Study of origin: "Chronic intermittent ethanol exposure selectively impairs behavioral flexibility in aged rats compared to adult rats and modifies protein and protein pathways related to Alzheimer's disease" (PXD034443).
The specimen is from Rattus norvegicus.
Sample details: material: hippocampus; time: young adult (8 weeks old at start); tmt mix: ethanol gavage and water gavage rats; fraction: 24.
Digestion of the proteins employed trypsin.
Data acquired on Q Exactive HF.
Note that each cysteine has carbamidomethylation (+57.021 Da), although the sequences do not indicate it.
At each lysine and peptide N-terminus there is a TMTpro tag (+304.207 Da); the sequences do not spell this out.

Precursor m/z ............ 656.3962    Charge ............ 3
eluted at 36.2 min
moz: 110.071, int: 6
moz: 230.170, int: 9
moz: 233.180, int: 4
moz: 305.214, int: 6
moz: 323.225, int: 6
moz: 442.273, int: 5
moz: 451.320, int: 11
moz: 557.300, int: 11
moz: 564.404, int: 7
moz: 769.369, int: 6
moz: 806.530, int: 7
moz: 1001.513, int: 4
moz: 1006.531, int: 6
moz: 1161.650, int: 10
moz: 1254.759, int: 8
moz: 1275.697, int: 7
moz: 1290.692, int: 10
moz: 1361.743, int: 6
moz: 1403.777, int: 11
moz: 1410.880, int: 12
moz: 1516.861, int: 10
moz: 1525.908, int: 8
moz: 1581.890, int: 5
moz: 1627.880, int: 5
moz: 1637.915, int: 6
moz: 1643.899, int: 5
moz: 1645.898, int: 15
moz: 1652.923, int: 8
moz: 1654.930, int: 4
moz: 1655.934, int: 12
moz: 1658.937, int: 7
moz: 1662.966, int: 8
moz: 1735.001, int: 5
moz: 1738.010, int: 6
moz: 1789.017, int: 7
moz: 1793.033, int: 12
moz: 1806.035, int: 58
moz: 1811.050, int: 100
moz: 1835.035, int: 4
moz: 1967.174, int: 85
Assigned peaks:
* 451.320 = y1 +K
* 564.404 = y2 +I
* 806.530 = y4 +EI
* 1410.880 = y7 +GKD
* 1525.908 = y8 +D
* 442.273 = b1 +H
* 557.300 = b2 +D
* 1161.650 = b5 +GKD
* 1290.692 = b6 +E
* 1403.777 = b7 +I
* 1516.861 = b8 +I
* 1967.174 = precursor
* 110.071 = Imm-H
* 305.214 = whole tag
Rank 1: HDGKDEIIK
Confidence in the match: almost certain
Other candidates: none close
PTMs: only the fixed ones; Theoretical neutral mass: 1966.1669 Da; Mass error: -0.1 ppm; Share of listed intensity explained: 38%